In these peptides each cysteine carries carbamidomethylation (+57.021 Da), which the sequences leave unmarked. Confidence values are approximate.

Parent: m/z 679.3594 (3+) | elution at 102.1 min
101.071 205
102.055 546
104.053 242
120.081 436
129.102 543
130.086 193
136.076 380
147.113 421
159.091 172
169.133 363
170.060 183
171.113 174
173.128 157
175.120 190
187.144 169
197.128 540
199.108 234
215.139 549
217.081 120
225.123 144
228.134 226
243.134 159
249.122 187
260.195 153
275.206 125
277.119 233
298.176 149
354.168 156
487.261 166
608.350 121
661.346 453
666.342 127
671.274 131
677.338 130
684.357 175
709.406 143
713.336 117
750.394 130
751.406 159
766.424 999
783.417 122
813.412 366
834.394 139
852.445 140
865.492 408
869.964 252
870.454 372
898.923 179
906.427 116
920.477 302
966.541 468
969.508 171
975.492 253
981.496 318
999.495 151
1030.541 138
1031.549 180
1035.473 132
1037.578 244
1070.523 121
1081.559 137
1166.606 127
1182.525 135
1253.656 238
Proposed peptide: VPTLGESVSEATVGTWFKK
Confidence in the match: 99%
PTMs: none; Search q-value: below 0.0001; Residues the ladder does not order: V1-P2, G5-S7, W16-F17
Ion assignments:
101.071 205 ?
102.055 546 imm. E
104.053 242 ?
120.081 436 imm. F
129.102 543 y1-H2O
130.086 193 y1-NH3
136.076 380 ?
147.113 421 y1
159.091 172 imm. W
169.133 363 a2
170.060 183 ?
171.113 174 internal LG
173.128 157 ?
175.120 190 ?
187.144 169 internal TL-CO
197.128 540 b2
199.108 234 internal PT
215.139 549 internal TL
217.081 120 internal ES
225.123 144 ?
228.134 226 ?
243.134 159 ?
249.122 187 ?
260.195 153 ?
275.206 125 y2
277.119 233 ?
298.176 149 b3
354.168 156 ?
487.261 166 ?
608.350 121 y4
661.346 453 ?
666.342 127 b7-H2O
671.274 131 ?
677.338 130 ?
684.357 175 b7
709.406 143 y5
713.336 117 ?
750.394 130 ?
751.406 159 ?
766.424 999 y6
783.417 122 b8
813.412 366 y15²⁺
834.394 139 ?
852.445 140 b9-H2O
865.492 408 y7
869.964 252 y16²⁺
870.454 372 b9
898.923 179 ?
906.427 116 ?
920.477 302 y17²⁺
966.541 468 y8
969.508 171 ?
975.492 253 ?
981.496 318 b10-H2O
999.495 151 b10
1030.541 138 ?
1031.549 180 ?
1035.473 132 ?
1037.578 244 y9
1070.523 121 b11
1081.559 137 ?
1166.606 127 y10
1182.525 135 ?
1253.656 238 y11

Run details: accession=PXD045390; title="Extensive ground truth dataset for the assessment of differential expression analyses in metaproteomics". The proteins were cleaved with trypsin. Acquisition: HCD on Orbitrap Exploris 480.